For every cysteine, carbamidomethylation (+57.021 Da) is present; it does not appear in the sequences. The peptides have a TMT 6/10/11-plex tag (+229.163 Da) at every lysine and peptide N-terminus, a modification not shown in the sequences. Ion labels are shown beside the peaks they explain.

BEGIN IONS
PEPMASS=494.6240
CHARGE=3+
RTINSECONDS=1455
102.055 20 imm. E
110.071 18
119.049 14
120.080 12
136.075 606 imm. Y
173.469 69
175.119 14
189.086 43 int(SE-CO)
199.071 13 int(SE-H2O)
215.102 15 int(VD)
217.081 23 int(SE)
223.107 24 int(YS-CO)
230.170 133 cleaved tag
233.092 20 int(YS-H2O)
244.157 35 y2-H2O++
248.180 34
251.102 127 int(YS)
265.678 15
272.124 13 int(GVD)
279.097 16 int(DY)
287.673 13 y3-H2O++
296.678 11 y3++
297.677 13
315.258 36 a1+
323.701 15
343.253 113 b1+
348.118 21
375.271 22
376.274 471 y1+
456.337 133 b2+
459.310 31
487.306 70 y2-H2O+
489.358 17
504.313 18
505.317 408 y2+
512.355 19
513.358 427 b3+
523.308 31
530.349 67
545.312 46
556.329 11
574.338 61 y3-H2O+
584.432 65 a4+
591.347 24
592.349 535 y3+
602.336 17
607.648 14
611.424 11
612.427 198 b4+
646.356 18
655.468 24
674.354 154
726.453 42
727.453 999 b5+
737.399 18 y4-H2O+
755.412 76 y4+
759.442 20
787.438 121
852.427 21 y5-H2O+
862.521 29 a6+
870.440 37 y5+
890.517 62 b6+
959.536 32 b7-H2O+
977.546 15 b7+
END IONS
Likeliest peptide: LLGVDYSEK, 0.99
Modifications: only the fixed ones; Calculated mass: 1480.8543 Da; Explained intensity: 84%; Source protein: Protein-lysine N-methyltransferase EFM4 (EFM4, G0S6J0); Taxon: Chaetomium thermophilum; Measured neutral mass: 1480.850 Da

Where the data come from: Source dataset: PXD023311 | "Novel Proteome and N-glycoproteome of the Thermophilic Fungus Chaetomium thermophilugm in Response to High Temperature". The sample originates from Thermochaetoides thermophila. The sample was digested using trypsin. Peptides were fragmented with HCD and the spectra were recorded on Q Exactive Plus.